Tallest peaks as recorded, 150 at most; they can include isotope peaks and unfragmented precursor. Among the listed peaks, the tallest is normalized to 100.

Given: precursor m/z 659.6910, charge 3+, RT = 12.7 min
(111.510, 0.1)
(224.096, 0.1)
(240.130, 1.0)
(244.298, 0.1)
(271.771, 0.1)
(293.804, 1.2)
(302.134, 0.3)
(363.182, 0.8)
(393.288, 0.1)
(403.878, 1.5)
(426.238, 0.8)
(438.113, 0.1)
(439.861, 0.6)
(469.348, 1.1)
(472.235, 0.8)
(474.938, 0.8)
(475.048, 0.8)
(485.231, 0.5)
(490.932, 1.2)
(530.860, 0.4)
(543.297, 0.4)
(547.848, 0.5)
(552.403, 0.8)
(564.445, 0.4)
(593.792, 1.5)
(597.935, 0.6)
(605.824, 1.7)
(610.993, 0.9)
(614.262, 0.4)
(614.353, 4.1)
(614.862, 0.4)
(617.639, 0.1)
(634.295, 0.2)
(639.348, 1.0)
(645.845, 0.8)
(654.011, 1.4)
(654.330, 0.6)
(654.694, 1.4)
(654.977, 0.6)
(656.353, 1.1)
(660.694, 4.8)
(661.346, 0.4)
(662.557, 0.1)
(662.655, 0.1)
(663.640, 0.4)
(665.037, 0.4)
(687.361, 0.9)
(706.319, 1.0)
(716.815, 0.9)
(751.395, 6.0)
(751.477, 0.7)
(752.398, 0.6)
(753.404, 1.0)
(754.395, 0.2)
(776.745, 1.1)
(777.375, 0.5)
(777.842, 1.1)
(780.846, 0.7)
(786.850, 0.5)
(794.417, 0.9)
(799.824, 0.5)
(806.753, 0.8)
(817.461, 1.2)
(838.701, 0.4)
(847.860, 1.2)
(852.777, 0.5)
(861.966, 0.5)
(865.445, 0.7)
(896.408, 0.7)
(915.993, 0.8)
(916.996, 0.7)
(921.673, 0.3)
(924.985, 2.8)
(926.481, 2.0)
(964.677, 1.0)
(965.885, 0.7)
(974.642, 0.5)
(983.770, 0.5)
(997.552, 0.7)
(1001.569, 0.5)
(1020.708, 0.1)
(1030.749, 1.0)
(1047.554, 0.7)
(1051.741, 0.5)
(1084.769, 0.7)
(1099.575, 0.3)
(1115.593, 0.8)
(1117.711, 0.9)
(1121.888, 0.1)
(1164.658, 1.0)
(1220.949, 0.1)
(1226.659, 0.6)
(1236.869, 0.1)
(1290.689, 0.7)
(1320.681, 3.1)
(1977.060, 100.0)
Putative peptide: KEVDSKPVSQKPPPPSEK
Confidence in the match: tentative, 60%
Could also be: none of these, tentative, 40%
Precursor neutral mass: 1976.051 Da
Fragment annotation: b2-H2O (240.13) | y3 (363.18) | b4 (472.24) | y12++ (645.85) | p-NH3+++ (654.01) | b6 (687.36) | y7 (751.40) | y7 13C (752.40) | b17++ (915.99) | y17++ (924.99) | b11 (1226.66) | y12 (1290.69) | p (1977.06)

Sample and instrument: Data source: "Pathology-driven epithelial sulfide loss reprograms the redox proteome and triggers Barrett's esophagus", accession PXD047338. The material is from Homo sapiens. Experimental condition: material: esophageal biopsy. The digestion used trypsin. Data acquired on timsTOF Pro 2.